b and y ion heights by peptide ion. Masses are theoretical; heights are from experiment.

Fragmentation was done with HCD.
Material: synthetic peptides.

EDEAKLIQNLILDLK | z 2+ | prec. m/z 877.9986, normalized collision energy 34
1) 147.113	55 y1
2) 245.077	37 b2
3) 260.197	100 y2
4) 374.119	55 b3
5) 375.224	48 y3
6) 445.157	21 b4
7) 464.243	2 b8++
8) 488.308	62 y4
9) 521.264	14 b9++
10) 573.251	13 b5
11) 577.806	9 b10++
12) 601.392	25 y5
13) 634.348	5 b11++
14) 655.924	9 y11++
15) 686.336	55 b6
16) 691.443	8 y12++
17) 714.476	10 y6
18) 755.964	5 y13++
19) 799.420	26 b7
20) 813.477	4 y14++
21) 828.519	30 y7
22) 927.478	10 b8
23) 956.578	35 y8
24) 1041.521	18 b9
25) 1069.662	59 y9
26) 1154.605	16 b10
27) 1182.746	53 y10
28) 1267.689	7 b11
29) 1310.841	14 y11
30) 1380.773	4 b12
31) 1381.878	6 y12
32) 1495.800	11 b13

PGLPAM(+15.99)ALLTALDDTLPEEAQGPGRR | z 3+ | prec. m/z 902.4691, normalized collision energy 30
1) 155.081	100 b2
2) 175.119	17 y1
3) 268.166	57 b3
4) 365.218	5 b4
5) 371.209	2 y7++
6) 435.731	11 y8++
7) 436.255	15 b5
8) 500.252	24 y9++
9) 548.778	17 y10++
10) 583.291	6 b6
11) 605.320	2 y11++
12) 654.328	5 b7
13) 655.844	49 y12++
14) 713.358	54 y13++
15) 741.411	2 y7
16) 767.412	11 b8
17) 770.871	10 y14++
18) 827.413	23 y15++
19) 862.932	33 y16++
20) 870.454	6 y8
21) 880.496	12 b9
22) 913.456	92 y17++
23) 969.998	83 y18++
24) 1026.540	48 y19++
25) 1062.058	61 y20++
26) 1096.549	10 y10
27) 1135.576	27 y21++
28) 1171.094	19 y22++
29) 1219.621	77 y23++
30) 1304.674	5 y25++
31) 1310.681	11 y12
32) 1425.708	10 y13

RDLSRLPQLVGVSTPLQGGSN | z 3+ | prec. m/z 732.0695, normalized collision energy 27
1) 133.061	23 y1
2) 220.093	15 y2
3) 334.136	15 y4
4) 589.854	15 b10++
5) 618.365	8 b11++
6) 667.899	23 b12++
7) 672.331	15 y7
8) 711.415	15 b13++
9) 761.939	100 b14++
10) 867.007	62 b16++
11) 931.036	92 b17++
12) 959.547	23 b18++
13) 988.058	23 b19++
14) 1016.501	15 y11
15) 1031.574	15 b20++

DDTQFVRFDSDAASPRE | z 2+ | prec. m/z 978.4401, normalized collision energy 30
1) 148.060	10 y1
2) 231.061	3 b2
3) 332.109	4 b3
4) 401.214	18 y3
5) 460.167	6 b4
6) 488.246	7 y4
7) 559.283	5 y5
8) 607.236	8 b5
9) 625.792	2 y11++
10) 630.321	90 y6
11) 675.326	2 y12++
12) 706.304	3 b6
13) 745.348	3 y7
14) 748.860	2 y13++
15) 812.889	2 y14++
16) 832.380	39 y8
17) 862.405	7 b7
18) 863.413	100 y15++
19) 920.927	37 y16++
20) 947.406	8 y9
21) 1009.474	2 b8
22) 1094.475	10 y10
23) 1124.501	23 b9
24) 1211.533	3 b10
25) 1326.560	32 b11
26) 1555.666	6 b14

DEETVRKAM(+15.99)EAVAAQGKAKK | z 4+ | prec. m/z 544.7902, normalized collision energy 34
1) 147.113	93 y1
2) 245.077	100 b2
3) 266.184	9 y5++
4) 275.208	21 y2
5) 330.214	4 y6++
6) 346.245	33 y3
7) 365.732	12 y7++
8) 374.119	20 b3
9) 401.251	15 y8++
10) 426.199	7 b11+++
11) 450.785	7 y9++
12) 465.238	12 b8++
13) 474.340	9 y4
14) 475.167	11 b4
15) 531.361	70 y5
16) 538.756	8 b9++
17) 567.998	8 y16+++
18) 601.680	31 y17+++
19) 603.277	13 b10++
20) 624.342	7 y12++
21) 638.796	31 b11++
22) 644.695	38 y18+++
23) 659.420	24 y6
24) 677.349	21 b19+++
25) 688.330	28 b12++
26) 723.848	19 b13++
27) 730.457	29 y7
28) 759.367	11 b14++
29) 801.494	35 y8
30) 858.432	7 b7
31) 900.562	12 y9

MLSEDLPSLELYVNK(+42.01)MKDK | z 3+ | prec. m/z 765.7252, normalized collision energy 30
1) 147.113	10 y1
2) 245.132	29 b2
3) 262.140	8 y2
4) 390.235	2 y3
5) 521.275	5 y4
6) 576.233	2 b5
7) 691.381	4 y5
8) 755.403	4 y12++
9) 803.929	100 y13++
10) 805.424	22 y6
11) 860.471	22 y14++
12) 904.492	18 y7
13) 917.985	17 y15++
14) 982.506	14 y16++
15) 1017.518	9 b17++
16) 1026.022	70 y17++
17) 1067.555	21 y8
18) 1082.564	5 y18++
19) 1180.639	16 y9
20) 1309.682	14 y10
21) 1509.798	4 y12
22) 1606.851	16 y13